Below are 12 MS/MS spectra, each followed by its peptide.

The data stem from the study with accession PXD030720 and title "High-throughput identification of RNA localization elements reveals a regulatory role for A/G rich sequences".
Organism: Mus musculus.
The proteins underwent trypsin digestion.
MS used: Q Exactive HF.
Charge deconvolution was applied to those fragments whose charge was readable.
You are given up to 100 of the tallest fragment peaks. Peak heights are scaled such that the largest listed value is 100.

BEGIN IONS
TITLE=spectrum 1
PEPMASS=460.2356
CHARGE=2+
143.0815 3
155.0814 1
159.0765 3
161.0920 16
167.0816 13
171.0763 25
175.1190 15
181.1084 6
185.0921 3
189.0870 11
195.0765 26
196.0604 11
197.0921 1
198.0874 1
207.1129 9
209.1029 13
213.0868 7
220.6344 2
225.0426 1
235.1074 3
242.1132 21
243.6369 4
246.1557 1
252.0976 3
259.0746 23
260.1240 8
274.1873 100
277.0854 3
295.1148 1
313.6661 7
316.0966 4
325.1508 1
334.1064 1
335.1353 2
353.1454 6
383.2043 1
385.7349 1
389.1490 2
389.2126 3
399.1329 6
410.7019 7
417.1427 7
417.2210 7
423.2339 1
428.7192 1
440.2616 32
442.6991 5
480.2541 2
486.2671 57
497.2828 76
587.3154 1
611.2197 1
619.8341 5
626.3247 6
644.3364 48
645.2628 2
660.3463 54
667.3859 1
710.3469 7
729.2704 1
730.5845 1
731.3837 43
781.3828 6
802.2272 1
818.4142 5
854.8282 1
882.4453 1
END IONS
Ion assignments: y1 +R = 175.1190; y2 +A = 246.1557; y4 +PP = 440.2616; y4 2+ = 220.6344; y5 +G = 497.2828; y6 +Y = 660.3463; y7 +A = 731.3837; y8 +S = 818.4142; b2 +TS = 189.0870; b3 +A = 260.1240; y4-NH3 = 423.2339; y5-NH3 = 480.2541; b2-H2O = 171.0763; b3-H2O = 242.1132; a2 = 161.0920; internal-GP = 155.0814; internal-SA = 159.0765; internal-AY-CO = 207.1129; internal-AY = 235.1074
Ranking:
- TSAYGPPAR (very high, 99%)
Matched intensity: 44%
Protein: WW domain-binding protein 11 (Wbp11, Q923D5)
Residues: 170-178
Species: Mus musculus
Measured neutral mass: 918.457 Da

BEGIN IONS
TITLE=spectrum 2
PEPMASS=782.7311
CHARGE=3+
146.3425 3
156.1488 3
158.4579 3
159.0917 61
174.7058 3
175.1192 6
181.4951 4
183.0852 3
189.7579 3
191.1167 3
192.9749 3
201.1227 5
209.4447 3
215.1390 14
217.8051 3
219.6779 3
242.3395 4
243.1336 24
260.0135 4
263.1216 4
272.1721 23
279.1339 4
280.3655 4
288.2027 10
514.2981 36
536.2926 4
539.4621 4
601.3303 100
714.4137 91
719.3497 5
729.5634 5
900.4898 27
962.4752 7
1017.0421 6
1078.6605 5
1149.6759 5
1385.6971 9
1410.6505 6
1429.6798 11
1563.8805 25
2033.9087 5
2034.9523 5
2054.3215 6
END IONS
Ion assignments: y1 +R = 175.1192; y2 +L = 288.2027; y4 +PE = 514.2981; y5 +S = 601.3303; y6 +I = 714.4137; y7 +W = 900.4898; y12 = 1385.6971; b2 +IE = 243.1336; a2 = 215.1390; internal-LS = 201.1227; imm. W = 159.0917
Ranking:
- IEAFLSHYPVDSSWISPELR (high, 90%)
Matched intensity: 68%
Measured neutral mass: 2345.171 Da

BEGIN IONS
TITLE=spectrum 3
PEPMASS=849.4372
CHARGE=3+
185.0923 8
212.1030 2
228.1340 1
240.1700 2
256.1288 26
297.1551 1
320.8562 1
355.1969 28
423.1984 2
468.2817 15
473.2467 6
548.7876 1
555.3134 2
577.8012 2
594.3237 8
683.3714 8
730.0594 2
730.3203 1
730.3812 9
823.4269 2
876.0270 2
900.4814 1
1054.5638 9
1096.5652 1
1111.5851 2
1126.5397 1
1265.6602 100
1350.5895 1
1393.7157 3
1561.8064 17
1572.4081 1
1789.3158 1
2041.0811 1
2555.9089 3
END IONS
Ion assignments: y5 = 473.2467; y8 +SAV = 730.3812; y10 +GL = 900.4814; y12 +PG = 1054.5638; y13 +G = 1111.5851; y15 +PG = 1265.6602; y17 +GA = 1393.7157; y19 +PA = 1561.8064; y27 2+ = 1096.5652; b2 +[+42.0106]-AA = 185.0923; b3 +A = 256.1288; b4 +V = 355.1969; b5 +L = 468.2817; b6 +S = 555.3134; b8 +GA = 683.3714; b7-H2O = 594.3237; b10-H2O = 823.4269; a3 = 228.1340; internal-PGG = 212.1030; internal-PAGA = 297.1551; internal-PGGPGG = 423.1984
Ranking:
- [+42.0106]-AAAVLSGASAGSPAGAPGGPGGLSAVGSGPR (high, 90%)
Matched intensity: 93%
Protein: Proline-, glutamic acid- and leucine-rich protein 1 (Pelp1, Q9DBD5)
Residues: 2-32
Species: Mus musculus
Measured neutral mass: 2545.290 Da

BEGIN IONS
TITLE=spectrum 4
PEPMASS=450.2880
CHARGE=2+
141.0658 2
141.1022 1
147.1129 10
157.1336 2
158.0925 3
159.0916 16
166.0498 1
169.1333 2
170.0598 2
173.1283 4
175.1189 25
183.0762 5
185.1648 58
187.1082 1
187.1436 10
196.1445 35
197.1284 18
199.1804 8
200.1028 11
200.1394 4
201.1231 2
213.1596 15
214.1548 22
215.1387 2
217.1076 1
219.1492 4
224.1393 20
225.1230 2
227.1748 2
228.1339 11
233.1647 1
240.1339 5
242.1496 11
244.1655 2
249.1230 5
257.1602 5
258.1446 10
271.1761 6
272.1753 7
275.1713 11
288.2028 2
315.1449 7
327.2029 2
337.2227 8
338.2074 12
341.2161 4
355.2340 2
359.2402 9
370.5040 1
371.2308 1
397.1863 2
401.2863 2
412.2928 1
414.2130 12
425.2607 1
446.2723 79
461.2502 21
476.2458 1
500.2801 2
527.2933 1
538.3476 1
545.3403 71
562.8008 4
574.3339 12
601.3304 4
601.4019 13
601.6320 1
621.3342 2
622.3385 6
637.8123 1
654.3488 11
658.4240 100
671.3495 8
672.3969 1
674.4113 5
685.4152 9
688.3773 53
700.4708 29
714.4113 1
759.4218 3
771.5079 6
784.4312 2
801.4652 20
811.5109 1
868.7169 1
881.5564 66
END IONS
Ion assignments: y1 +R = 175.1189; y2 +L = 288.2028; y3 +A = 359.2402; y4 +S = 446.2723; y5 +V = 545.3403; y6 +L = 658.4240; y7 +L = 771.5079; b2 +QL = 242.1496; b3 +L = 355.2340; y1-NH3 = 158.0925; y2-NH3 = 271.1761; b2-H2O = 224.1393; b2-NH3 = 225.1230; b3-H2O = 337.2227; b3-NH3 = 338.2074; a2 = 214.1548; internal-VSA-H2O = 240.1339; internal-VSA = 258.1446; internal-LVSA = 371.2308
Ranking:
- QLLVSALR (very high, 99%)
Matched intensity: 41%
Protein: Ribonuclease P protein subunit p14 (Rpp14, Q9CQH8)
Residues: 40-47
Species: Mus musculus
Measured neutral mass: 898.561 Da

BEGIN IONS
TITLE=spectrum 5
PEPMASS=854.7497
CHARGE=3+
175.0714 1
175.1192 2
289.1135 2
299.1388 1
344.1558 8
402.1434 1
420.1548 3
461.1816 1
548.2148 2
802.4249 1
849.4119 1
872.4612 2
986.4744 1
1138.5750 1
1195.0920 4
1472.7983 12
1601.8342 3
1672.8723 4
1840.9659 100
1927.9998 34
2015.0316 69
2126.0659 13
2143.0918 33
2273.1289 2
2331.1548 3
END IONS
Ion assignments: y1 +R = 175.1192; y14 = 1472.7983; y15 +E = 1601.8342; y16 +A = 1672.8723; y17 2+ +A = 872.4612; y18 +P = 1840.9659; y19 +S = 1927.9998; y20 +S = 2015.0316; y21 +Q = 2143.0918; y23 +GM = 2331.1548; b2 +SS = 175.0714; b4 +GG = 289.1135; b5 +M = 420.1548; b6 +Q = 548.2148; y21-NH3 = 2126.0659; b5-H2O = 402.1434
Ranking:
- SSGGMQSSPAAEGLARPQVPSSSAFR (high, 90%)
Matched intensity: 93%
Measured neutral mass: 2561.227 Da

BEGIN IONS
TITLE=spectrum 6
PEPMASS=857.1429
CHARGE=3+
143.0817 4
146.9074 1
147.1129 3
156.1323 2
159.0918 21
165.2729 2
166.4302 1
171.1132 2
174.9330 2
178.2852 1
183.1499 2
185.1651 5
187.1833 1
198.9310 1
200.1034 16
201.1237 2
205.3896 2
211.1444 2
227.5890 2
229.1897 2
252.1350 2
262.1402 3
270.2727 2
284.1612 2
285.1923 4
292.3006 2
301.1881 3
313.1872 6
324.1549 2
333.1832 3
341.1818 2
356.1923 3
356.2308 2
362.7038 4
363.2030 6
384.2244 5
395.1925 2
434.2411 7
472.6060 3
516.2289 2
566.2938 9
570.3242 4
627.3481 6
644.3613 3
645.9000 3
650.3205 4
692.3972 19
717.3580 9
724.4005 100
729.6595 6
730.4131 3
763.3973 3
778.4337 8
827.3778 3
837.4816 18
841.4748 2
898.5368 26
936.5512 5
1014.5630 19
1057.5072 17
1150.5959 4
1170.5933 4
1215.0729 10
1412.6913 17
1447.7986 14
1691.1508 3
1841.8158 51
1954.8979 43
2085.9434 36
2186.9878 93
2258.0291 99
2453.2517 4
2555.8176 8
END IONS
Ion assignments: y1 +K = 147.1129; y3 +GP = 301.1881; y6 +PAT = 570.3242; y7 +G = 627.3481; y8 +P = 724.4005; y8 2+ = 362.7038; y9 +I = 837.4816; y10 +V = 936.5512; y16 2+ = 778.4337; b7 = 692.3972; b11 = 1014.5630; b16 = 1447.7986; y3-NH3 = 284.1612; y4-H2O = 384.2244; internal-PGP = 252.1350; internal-PPE = 324.1549; internal-PAPP = 363.2030; internal-APPE = 395.1925; internal-PPPAA = 434.2411; imm. W = 159.0918
Ranking:
- LLAPPEAPGPAPPPAAWVIPGPATGPK (high, 90%)
Matched intensity: 32%
Protein: Calmodulin-regulated spectrin-associated protein 3 (Camsap3, Q80VC9)
Residues: 725-751
Species: Mus musculus
Measured neutral mass: 2568.407 Da

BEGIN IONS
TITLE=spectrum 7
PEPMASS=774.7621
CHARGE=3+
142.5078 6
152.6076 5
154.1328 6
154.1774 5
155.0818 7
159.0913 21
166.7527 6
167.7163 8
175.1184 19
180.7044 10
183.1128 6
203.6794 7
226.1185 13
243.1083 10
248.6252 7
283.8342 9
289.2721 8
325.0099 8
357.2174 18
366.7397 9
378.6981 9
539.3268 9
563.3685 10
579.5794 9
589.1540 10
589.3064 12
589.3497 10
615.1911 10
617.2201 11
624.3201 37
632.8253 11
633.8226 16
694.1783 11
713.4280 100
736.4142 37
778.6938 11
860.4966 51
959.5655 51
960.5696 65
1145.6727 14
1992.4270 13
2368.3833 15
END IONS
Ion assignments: y1 +R = 175.1184; y6 = 713.4280; y6 2+ = 357.2174; y7 +F = 860.4966; y8 +V = 959.5655; y10 +SV = 1145.6727; b5 = 589.3497; b6 +F = 736.4142; b10 2+ = 589.3064; b11 2+ +S = 632.8253; internal-PQ = 226.1185; internal-QN = 243.1083
Ranking:
- HPILQFAQNQSVVFPQITVR (high, 90%)
Matched intensity: 49%
Measured neutral mass: 2321.264 Da

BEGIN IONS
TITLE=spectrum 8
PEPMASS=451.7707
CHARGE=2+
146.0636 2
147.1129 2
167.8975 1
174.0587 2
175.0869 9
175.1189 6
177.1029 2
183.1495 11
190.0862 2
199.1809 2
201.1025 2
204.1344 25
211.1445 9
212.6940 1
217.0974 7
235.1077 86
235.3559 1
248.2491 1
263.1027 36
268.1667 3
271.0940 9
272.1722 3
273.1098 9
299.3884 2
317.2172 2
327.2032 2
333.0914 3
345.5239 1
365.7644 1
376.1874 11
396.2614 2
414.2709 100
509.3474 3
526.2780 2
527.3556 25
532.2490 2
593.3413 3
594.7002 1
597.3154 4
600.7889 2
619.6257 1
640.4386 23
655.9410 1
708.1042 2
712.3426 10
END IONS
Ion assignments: y1 +K = 147.1129; y2 +G = 204.1344; y3 +I = 317.2172; y4 +P = 414.2709; y5 +I = 527.3556; y6 +L = 640.4386; b2 +DF = 263.1027; b3 +L = 376.1874; y4-H2O = 396.2614; a2 = 235.1077; internal-IP-CO = 183.1495; internal-IP = 211.1445; internal-PIG = 268.1667
Ranking:
- DFLIPIGK (very high, 99%)
Matched intensity: 77%
Protein: Pyruvate dehydrogenase E1 component subunit beta, mitochondrial (Pdhb, Q9D051)
Residues: 220-227
Species: Mus musculus
Measured neutral mass: 901.527 Da

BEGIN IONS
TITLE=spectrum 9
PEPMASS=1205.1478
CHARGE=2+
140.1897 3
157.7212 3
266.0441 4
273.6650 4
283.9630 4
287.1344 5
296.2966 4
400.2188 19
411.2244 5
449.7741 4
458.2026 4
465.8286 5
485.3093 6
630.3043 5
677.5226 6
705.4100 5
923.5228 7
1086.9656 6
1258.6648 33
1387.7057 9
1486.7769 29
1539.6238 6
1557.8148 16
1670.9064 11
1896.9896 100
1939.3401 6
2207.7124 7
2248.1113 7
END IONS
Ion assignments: y7 = 705.4100; y13 = 1258.6648; y14 +E = 1387.7057; y15 +V = 1486.7769; y16 +A = 1557.8148; y17 +L = 1670.9064; y19 +PE = 1896.9896; b10 = 923.5228; internal-TGGA = 287.1344; internal-APEL = 411.2244
Ranking:
- IITGGAPELAVEGNGPVESSAVLTK (high, 90%)
Matched intensity: 68%
Measured neutral mass: 2408.281 Da

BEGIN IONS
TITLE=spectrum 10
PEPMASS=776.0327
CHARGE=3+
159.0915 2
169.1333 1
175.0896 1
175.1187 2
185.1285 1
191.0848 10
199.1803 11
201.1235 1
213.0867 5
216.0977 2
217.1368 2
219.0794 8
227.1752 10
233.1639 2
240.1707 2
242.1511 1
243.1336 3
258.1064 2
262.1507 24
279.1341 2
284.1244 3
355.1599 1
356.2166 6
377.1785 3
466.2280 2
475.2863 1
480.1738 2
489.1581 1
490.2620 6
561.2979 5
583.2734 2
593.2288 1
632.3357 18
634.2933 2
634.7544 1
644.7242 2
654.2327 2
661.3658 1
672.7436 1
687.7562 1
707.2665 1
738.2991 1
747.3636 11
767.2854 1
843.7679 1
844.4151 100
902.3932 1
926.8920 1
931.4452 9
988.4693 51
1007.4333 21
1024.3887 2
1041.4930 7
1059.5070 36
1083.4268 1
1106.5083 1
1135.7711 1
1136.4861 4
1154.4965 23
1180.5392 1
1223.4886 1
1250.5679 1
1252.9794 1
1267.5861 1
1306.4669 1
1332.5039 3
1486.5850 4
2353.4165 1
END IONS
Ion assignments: y1 +R = 175.1187; y2 +S = 262.1507; y3 +D = 377.1785; y4 +L = 490.2620; y5 +A = 561.2979; y6 +A = 632.3357; y7 +D = 747.3636; y8 +P = 844.4151; y9 +S = 931.4452; y9 2+ = 466.2280; y10 +G = 988.4693; y11 +A = 1059.5070; b2 +IL = 227.1752; b3 +E = 356.2166; b9 = 1007.4333; b10 +F = 1154.4965; b11 +L = 1267.5861; y11-H2O = 1041.4930; b10-H2O = 1136.4861; b11-NH3 = 1250.5679; a2 = 199.1803; internal-LA = 185.1285; internal-PD = 213.0867; internal-AGS = 216.0977; internal-LAG = 242.1511; internal-LE = 243.1336; internal-DAA = 258.1064; internal-PDA = 284.1244; internal-PDAA = 355.1599; internal-YNSD = 480.1738; internal-PDAALD = 583.2734
Ranking:
- ILEYNSDGDFLAGSPDAALDSR (very high, 99%)
Matched intensity: 84%
Protein: Mex3 RNA binding family member A (Mex3a, G3UYU0)
Residues: 295-316
Species: Mus musculus
Measured neutral mass: 2325.076 Da

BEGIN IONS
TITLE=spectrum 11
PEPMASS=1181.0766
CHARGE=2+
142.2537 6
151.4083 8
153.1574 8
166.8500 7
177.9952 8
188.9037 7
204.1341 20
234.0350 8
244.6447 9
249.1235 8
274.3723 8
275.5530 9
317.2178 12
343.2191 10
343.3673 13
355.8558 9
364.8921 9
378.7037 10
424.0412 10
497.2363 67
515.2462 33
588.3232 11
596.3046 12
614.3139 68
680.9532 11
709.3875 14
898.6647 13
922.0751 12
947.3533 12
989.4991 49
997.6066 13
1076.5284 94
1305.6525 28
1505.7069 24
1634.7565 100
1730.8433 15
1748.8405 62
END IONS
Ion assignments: y2 +GK = 204.1341; y3 +I = 317.2178; y9 = 989.4991; y10 +S = 1076.5284; y14 = 1505.7069; y15 +E = 1634.7565; b6 = 515.2462; b7 +V = 614.3139; b6-H2O = 497.2363; b7-H2O = 596.3046; b8-H2O = 709.3875
Ranking:
- AAGDTVVIENSDISPEMSEVIGK (high, 90%)
Matched intensity: 60%
Protein: Isoform 2 of Kinectin (Ktn1, Q61595-2)
Residues: 1173-1195
Species: Mus musculus
Measured neutral mass: 2360.139 Da

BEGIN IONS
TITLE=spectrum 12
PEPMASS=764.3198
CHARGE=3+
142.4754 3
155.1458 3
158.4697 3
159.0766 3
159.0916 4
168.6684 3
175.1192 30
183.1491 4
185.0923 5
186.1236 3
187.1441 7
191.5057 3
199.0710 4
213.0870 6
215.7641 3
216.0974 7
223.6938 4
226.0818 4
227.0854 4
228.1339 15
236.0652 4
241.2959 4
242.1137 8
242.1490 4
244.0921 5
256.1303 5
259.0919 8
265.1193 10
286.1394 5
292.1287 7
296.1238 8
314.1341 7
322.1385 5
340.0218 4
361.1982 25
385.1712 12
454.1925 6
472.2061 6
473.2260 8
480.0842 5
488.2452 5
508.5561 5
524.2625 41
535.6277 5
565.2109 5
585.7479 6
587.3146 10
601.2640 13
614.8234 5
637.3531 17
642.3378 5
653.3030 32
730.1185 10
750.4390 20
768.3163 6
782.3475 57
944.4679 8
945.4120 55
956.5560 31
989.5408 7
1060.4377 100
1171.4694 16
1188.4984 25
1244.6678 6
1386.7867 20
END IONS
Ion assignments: y1 +R = 175.1192; y2 +W = 361.1982; y3 +Y = 524.2625; y4 +E = 653.3030; y5 +E = 782.3475; y6 +Y = 945.4120; y7 +D = 1060.4377; y8 +Q = 1188.4984; y8-NH3 = 1171.4694; y8-H2O 2+ = 585.7479; b2-H2O = 213.0870; b3-H2O = 314.1341; b4-H2O = 385.1712; b5-H2O = 472.2061; internal-AS = 159.0766; internal-QD-CO = 216.0974; internal-QD = 244.0921; internal-EE = 259.0919; internal-TY = 265.1193; internal-YQ = 292.1287; internal-SFS = 322.1385; imm. W = 159.0916
Ranking:
- ETTASFSDTYQDYEEYWR (high, 90%)
Matched intensity: 60%
Protein: Probable ATP-dependent RNA helicase DDX20 (Ddx20, Q9JJY4)
Residues: 762-779
Species: Mus musculus
Measured neutral mass: 2289.938 Da